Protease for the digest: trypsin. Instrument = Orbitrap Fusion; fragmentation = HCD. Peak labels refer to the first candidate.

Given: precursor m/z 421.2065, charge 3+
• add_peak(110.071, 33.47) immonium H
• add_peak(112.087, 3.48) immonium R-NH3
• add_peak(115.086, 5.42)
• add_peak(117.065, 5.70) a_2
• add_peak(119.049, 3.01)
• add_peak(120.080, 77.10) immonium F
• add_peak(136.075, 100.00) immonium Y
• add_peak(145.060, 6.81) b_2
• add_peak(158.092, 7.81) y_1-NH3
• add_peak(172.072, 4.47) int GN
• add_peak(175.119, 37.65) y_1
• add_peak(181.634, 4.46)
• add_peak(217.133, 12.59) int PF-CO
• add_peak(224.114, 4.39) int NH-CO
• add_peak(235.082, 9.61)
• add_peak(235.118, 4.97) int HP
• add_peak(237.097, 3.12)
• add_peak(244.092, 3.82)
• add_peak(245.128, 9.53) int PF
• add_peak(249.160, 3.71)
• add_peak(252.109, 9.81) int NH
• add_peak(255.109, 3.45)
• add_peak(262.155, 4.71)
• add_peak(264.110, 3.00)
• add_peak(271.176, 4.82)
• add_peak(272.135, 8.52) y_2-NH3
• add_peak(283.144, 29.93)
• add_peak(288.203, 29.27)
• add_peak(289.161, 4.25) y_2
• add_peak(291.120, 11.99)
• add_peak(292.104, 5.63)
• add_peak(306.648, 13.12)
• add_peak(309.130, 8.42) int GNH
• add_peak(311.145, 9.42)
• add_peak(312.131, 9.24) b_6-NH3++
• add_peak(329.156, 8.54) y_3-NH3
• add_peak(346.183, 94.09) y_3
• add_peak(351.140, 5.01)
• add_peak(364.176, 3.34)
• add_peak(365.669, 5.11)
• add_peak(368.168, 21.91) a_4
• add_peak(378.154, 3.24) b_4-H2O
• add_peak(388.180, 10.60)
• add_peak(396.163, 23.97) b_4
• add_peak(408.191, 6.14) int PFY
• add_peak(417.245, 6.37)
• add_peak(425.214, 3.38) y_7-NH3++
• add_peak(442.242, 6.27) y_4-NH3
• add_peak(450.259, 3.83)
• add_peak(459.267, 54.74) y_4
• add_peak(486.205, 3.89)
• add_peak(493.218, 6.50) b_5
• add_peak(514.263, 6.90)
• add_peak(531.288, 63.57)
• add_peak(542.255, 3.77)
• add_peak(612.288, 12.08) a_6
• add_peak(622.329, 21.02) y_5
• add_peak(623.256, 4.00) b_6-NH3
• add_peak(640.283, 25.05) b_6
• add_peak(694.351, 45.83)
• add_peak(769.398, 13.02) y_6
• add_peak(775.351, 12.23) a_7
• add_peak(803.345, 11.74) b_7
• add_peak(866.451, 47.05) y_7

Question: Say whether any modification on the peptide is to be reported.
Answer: Modifications to report: none.

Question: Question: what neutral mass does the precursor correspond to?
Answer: From (m/z − 1.00728) × 3 we get 1260.598 Da.

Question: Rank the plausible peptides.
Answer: SGNHPFYLGNR
Assignment confidence: 99%

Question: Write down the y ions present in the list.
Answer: y1, y2, y3, y4, y5, y6 and y7.

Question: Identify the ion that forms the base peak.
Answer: m/z 136.075 is assigned as immonium Y, that is, the immonium ion of tyrosine.

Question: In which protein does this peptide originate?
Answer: Large ribosomal subunit protein bL31c (RPL31, Q9FWS4), residues 86 to 96.